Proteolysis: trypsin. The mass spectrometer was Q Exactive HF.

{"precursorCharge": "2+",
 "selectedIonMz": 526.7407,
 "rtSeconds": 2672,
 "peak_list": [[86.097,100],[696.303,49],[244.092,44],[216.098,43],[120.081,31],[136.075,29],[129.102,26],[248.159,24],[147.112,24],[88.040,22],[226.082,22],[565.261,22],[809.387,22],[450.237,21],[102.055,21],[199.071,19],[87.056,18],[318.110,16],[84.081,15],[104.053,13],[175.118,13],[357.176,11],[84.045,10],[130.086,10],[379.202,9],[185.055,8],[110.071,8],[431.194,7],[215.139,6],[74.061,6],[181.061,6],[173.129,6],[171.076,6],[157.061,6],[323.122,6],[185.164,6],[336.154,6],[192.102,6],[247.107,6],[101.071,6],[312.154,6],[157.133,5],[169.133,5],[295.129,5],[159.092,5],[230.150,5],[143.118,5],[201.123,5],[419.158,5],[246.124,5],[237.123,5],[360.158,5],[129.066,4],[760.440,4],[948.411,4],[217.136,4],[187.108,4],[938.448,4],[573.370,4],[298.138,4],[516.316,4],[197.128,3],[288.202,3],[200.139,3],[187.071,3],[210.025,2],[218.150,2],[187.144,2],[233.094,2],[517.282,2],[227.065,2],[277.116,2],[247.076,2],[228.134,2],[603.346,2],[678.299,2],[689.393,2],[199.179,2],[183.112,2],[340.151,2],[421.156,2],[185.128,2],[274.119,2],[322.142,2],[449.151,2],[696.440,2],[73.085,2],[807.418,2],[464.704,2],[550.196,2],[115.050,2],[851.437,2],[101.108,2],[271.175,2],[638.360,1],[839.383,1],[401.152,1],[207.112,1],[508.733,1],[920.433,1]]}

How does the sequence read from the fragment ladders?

The precursor ion (m/z 526.7407, charge 2+) has a neutral mass of 1051.467 Da.

Take water plus a proton (19.018) as the start and read the y series from the C-terminus:
y1 147.112: +128.094 = K
y2 248.159: +101.047 = T
y3 379.202: +131.043 = M
y4 450.237: +71.035 = A
y5 565.261: +115.024 = D
y6 696.303: +131.042 = M
y7 809.387: +113.084 = L/I
Interval from the last y ion to the full peptide (MH+): 243.09 = tentatively D + Q, or E + N, or G + W, order unknown

b ladder as read from the N-terminus, with a proton (1.007) as the base:
b2 244.092: +243.085 = tentatively D + Q, or E + N, or G + W, order unknown
b3 357.176: +113.084 = L/I

These steps get as far as [243.085]LMDAMTK, leaving the gaps open. Read L as L or I.

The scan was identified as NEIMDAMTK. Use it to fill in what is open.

243.085 Da is NE, whose residues add up to 243.086.
Total: 1051.468 Da calculated, 1051.467 Da from the precursor.

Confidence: 99%
Marked peaks: imm T at 74.061 | imm E-H2O at 84.045 | imm K-NH3 at 84.081 | imm L/I at 86.097 | a1 at 87.056 | imm D at 88.040 | imm K at 101.108 | imm E at 102.055 | imm M at 104.053 | y1-H2O at 129.102 | y1-NH3 at 130.086 | y1 at 147.112 | int(DA) at 187.071 | a2 at 216.098 | b2-H2O at 226.082 | b2-NH3 at 227.065 | y2-H2O at 230.150 | int(MT) at 233.094 | b2 at 244.092 | int(MD) at 247.076 | y2 at 248.159 | int(MDA) at 318.110 | b3-NH3 at 340.151 | b3 at 357.176 | int(IMD) at 360.158 | y3 at 379.202 | int(DAMT) at 419.158 | int(IMDA) at 431.194 | int(MDAM) at 449.151 | y4 at 450.237 | y5 at 565.261 | y6-H2O at 678.299 | y6 at 696.303 | y7 at 809.387